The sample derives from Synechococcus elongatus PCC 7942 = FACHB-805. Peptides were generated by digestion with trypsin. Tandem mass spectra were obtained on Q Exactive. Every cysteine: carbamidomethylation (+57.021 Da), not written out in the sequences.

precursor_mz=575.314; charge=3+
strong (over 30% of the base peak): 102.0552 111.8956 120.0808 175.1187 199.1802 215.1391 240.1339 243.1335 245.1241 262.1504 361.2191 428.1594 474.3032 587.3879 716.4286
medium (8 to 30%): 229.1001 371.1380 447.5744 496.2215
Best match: LTGM[+15.9949]EFSLLELLVSR
Assignment confidence: 0.99
Could also be: -
PTMs: oxidation on M4; Molecular formula: C77H130N18O24S; Calculated mass: 1722.9226 Da; Share of listed intensity explained: 74%; Bonds covered: 7 of 14; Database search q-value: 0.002
Matched peaks: 102.0552 [Imm-E] | 120.0808 [Imm-F] | 175.1187 [y1] | 215.1391 [b2] | 243.1335 [int LE] | 245.1241 [y2-17] | 262.1504 [y2] | 361.2191 [y3] | 474.3032 [y4] | 587.3879 [y5] | 716.4286 [y6]